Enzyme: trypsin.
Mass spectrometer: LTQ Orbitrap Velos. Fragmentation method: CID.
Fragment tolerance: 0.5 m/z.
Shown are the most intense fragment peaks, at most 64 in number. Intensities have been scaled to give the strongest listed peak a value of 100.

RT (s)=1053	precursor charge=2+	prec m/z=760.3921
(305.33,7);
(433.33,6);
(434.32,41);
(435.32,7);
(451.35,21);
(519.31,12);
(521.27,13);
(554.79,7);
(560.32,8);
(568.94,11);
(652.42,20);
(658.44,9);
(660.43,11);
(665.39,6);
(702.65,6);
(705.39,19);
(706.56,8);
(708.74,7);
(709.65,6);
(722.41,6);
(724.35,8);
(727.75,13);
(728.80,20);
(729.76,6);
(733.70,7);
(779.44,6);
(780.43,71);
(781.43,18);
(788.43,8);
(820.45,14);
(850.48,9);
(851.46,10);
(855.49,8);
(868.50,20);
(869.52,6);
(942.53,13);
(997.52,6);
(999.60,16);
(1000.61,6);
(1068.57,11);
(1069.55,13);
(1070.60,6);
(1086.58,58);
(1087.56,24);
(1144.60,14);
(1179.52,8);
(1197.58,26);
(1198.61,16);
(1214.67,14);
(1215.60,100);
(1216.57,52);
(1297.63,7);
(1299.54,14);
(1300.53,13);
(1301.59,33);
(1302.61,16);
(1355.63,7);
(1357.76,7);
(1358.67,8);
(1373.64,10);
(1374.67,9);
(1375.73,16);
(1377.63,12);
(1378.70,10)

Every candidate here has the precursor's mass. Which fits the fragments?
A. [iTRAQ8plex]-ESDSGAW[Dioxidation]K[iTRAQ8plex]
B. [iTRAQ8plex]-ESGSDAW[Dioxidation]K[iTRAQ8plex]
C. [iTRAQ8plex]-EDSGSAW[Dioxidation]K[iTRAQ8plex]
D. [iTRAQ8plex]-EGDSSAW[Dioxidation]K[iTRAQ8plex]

Pick B, [iTRAQ8plex]-ESGSDAW[Dioxidation]K[iTRAQ8plex].

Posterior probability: 90%
Fragment matches: 451.35 (y1), 855.49 (y4), 942.53 (y5), 999.60 (y6), 1086.58 (y7), 434.32 (b1), 521.27 (b2), 665.39 (b4), 780.43 (b5), 851.46 (b6), 1069.55 (b7), 433.33 (y1-H2O), 652.42 (y2-NH3), 722.41 (y3-H2O), 1068.57 (y7-H2O), 560.32 (b3-H2O), 435.32 (b1 isotope), 781.43 (b5 isotope), 1000.61 (y6 isotope), 1070.60 (b7 isotope), 1087.56 (y7 isotope)